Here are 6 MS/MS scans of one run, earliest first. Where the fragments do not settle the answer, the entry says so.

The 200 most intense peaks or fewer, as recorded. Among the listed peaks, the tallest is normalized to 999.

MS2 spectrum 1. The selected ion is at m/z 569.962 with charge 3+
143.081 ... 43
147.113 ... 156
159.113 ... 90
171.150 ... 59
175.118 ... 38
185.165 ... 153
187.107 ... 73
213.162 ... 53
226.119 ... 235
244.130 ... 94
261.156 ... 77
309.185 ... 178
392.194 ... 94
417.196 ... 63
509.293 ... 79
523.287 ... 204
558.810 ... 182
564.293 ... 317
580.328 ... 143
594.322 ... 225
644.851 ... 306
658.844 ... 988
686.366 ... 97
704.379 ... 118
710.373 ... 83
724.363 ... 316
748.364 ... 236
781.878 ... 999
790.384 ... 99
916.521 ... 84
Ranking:
1. VIER[+14.0157]FEKEAAEMNK (confidence 25%)
2. VIERFEK[+14.0157]EAAEMNK (confidence 25%)
3. VIE[+14.0157]RFEKEAAEMNK (confidence 15%)
4. VIERFE[+14.0157]KEAAEMNK (confidence 15%)
The site of the modification is ambiguous.
Peaks accounted for for the first candidate: 143.08 = internal AA, 147.11 = y1+, 185.17 = a2+, 213.16 = b2+, 244.13 = y2-NH3+, 261.16 = y2+, 392.19 = y3+, 523.29 = b8++, 558.81 = b9++, 564.29 = p-NH3+++, 594.32 = b10++, 658.84 = b11++, 724.36 = b12++, 748.36 = y12++, 916.52 = b7+

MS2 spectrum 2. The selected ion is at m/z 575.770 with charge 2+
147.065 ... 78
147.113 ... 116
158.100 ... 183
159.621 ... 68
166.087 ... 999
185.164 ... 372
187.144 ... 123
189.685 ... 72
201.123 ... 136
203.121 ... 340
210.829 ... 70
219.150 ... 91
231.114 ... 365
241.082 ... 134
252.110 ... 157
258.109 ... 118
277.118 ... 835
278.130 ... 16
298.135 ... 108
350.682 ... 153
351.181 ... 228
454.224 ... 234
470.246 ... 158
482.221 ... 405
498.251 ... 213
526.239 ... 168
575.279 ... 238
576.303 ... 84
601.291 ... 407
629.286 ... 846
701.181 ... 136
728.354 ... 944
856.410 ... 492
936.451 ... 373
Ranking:
1. MVNHFVQEF (confidence 99%)
Elemental formula: C53H75N13O14S | Explained intensity: 65%
Peaks accounted for: 166.09 = y1+, 203.12 = a2+, 231.11 = b2+, 252.11 = internal NH, 258.11 = internal QE, 277.12 = y2-H2O+, 454.22 = a4+, 482.22 = b4+, 601.29 = a5+, 629.29 = b5+, 728.35 = b6+, 856.41 = b7+

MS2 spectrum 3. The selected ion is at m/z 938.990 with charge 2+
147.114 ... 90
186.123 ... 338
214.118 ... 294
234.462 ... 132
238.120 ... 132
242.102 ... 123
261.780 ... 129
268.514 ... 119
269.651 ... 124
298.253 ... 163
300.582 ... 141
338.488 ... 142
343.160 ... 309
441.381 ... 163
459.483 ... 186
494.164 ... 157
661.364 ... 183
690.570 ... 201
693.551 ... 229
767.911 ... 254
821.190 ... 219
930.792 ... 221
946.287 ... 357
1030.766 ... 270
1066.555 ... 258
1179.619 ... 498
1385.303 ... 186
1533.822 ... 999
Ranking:
1. NVEPGTVIYLEGNLETK isolated at M+1 (confidence 90%)
Elemental formula: C83H134N20O29 | Explained intensity: 45%
Peaks accounted for: 147.11 = y1+, 186.12 = a2+, 214.12 = b2+, 343.16 = b3+, 661.36 = y6+, 1066.56 = y9+, 1179.62 = y10+, 1533.82 = y14+

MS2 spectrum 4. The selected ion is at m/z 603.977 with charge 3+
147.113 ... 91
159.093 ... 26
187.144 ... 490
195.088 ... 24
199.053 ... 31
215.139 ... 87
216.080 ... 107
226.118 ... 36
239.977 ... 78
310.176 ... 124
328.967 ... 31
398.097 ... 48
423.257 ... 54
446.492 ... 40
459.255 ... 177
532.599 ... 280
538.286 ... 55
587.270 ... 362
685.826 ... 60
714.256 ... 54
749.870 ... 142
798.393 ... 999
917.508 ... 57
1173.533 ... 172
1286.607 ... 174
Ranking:
1. TLPQVRDEFWDLYK (confidence 90%)
Elemental formula: C85H124N20O24 | Explained intensity: 64%
Peaks accounted for: 147.11 = y1+, 159.09 = immonium W, 187.14 = a2+, 215.14 = b2+, 226.12 = internal PQ, 310.18 = y2+, 423.26 = y3+, 532.60 = y12+++, 538.29 = y4+, 685.83 = b11-NH3++, 749.87 = y11++, 798.39 = y12++

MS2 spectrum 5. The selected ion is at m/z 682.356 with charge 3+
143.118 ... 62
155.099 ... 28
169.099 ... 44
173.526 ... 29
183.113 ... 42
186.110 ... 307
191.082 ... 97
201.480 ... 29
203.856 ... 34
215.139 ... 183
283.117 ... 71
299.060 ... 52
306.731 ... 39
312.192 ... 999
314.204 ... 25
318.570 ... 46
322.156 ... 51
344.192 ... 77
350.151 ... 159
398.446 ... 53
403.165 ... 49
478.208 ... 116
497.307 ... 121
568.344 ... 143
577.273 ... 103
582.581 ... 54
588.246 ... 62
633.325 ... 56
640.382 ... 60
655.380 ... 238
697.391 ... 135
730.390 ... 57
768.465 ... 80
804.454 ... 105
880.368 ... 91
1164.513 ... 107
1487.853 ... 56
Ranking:
1. YWQVN[+0.9840]GMVGQLLSAGKPPV (confidence 90%)
Elemental formula: C94H145N23O26S | Explained intensity: 62%
Peaks accounted for: 215.14 = y2+, 312.19 = y3+, 322.16 = a2+, 344.19 = internal SAGK, 350.15 = b2+, 403.17 = internal VN[+0.9840]GM, 478.21 = b3+, 497.31 = y5+, 568.34 = y6+, 577.27 = b4+, 655.38 = y7+, 768.47 = y8+, 880.37 = b7+, 1164.51 = b10+

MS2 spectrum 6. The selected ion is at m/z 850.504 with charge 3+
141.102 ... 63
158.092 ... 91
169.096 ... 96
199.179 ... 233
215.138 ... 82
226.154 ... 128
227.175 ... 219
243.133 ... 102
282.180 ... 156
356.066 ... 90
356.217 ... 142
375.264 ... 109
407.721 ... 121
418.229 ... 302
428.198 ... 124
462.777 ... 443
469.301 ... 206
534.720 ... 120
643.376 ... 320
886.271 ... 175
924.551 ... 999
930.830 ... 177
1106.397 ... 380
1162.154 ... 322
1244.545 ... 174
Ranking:
1. LLLELVEFSEKPLIPALPKPSSK isolated at M+1 (confidence 60%)
Peaks accounted for: 141.10 = internal PA-CO, 169.10 = internal PA, 199.18 = a2+, 215.14 = internal LE-CO, 226.15 = internal KP, 227.18 = b2+, 243.13 = internal LE, 282.18 = internal IPA, 356.22 = internal LLE, 418.23 = y4+, 462.78 = y9++, 469.30 = b4+, 643.38 = y6+, 924.55 = y9+

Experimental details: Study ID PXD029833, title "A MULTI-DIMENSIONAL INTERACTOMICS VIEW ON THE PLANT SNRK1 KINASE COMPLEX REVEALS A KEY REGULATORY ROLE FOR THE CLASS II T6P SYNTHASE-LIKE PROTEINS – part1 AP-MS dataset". Source organism: Arabidopsis thaliana. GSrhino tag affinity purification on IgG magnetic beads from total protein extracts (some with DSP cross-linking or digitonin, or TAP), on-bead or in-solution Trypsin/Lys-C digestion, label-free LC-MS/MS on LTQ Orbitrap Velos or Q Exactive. Proteins were subjected to digestion with trypsin.